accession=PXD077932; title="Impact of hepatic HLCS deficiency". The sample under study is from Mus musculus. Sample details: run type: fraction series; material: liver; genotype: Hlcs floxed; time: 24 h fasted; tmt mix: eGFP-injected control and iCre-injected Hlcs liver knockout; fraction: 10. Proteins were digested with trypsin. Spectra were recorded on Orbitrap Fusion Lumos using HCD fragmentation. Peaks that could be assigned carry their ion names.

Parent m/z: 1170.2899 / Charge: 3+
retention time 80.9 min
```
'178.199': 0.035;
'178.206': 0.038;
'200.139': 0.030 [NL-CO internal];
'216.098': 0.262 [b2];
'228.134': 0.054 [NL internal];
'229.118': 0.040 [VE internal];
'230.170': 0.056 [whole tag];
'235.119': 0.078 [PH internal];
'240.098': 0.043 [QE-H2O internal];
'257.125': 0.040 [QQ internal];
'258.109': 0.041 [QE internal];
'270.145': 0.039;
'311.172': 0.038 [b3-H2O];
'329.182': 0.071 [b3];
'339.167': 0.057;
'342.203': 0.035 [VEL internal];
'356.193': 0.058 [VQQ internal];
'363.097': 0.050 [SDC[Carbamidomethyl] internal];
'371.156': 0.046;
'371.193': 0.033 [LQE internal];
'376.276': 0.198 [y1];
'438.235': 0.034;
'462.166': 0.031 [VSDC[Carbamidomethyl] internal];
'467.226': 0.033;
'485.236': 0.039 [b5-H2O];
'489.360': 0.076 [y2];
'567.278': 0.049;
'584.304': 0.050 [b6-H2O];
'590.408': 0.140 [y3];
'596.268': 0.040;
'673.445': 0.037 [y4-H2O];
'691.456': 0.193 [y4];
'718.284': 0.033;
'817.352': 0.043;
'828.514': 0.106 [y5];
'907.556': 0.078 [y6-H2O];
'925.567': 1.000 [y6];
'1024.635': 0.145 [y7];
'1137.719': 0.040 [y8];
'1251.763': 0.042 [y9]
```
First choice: TNLSSVSDC[Carbamidomethyl]VQQVVELLQEQNIVPHTTIK[TMT6plex]
Est. probability: 0.90
Elemental formula: C148[13C]4H255N40[15N]O51S
Theoretical neutral mass: 3507.8446 Da
Matched intensity: 87%
Neutral mass: 3507.848 Da
Order taken from the database: T1-N2, S4-Q20